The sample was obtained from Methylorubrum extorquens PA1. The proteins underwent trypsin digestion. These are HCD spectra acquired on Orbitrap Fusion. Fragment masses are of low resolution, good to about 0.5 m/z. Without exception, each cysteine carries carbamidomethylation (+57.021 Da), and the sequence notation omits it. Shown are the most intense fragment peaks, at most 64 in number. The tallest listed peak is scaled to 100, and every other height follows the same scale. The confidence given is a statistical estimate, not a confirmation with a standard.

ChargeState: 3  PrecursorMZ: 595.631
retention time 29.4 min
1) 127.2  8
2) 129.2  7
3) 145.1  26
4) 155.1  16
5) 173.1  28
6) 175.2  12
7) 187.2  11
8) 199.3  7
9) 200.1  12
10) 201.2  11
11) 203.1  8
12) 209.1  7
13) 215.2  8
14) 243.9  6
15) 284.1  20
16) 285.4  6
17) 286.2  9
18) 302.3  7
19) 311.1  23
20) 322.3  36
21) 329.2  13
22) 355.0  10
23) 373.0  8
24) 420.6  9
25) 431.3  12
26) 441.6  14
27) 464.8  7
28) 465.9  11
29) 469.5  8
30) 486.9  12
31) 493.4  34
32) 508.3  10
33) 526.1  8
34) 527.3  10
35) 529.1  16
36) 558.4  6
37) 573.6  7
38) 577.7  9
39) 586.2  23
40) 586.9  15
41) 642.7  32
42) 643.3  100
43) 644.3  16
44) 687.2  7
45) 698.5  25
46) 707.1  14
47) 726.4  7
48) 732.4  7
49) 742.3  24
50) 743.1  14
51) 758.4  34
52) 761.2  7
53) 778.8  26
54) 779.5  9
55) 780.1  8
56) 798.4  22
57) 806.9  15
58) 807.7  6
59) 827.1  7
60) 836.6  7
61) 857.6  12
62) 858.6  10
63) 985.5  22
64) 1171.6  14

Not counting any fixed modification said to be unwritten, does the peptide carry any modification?
The answer is no.

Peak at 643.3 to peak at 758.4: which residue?
It works out to 115.1, which fits aspartate (D) (residue mass 115.0).

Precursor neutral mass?
1783.871 Da, from (m/z − 1.00728) × 3.

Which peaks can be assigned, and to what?
mz,ion
145.1,a2+
155.1,b2-H2O+
173.1,b2+
175.2,y1+
284.1,b3-H2O+
286.2,y2-NH3+
302.3,b3+
322.3,y5++
431.3,y3+
493.4,y9++
586.2,y11++ or a6+
642.7,y12++
643.3,y5+
644.3,y5+ 13C
707.1,y13++
758.4,y6+
806.9,y15++
857.6,y16++
985.5,y9+
1171.6,y11+

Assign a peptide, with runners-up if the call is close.
ATEAQLGEGAVDPDQKR [confident]

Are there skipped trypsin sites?
The peptide has 1, after K16.

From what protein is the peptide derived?
enoyl-CoA hydratase (BK022_15555, A0A1S1P2N7), residues 569 to 585; it is shared, with other genes numbering 2.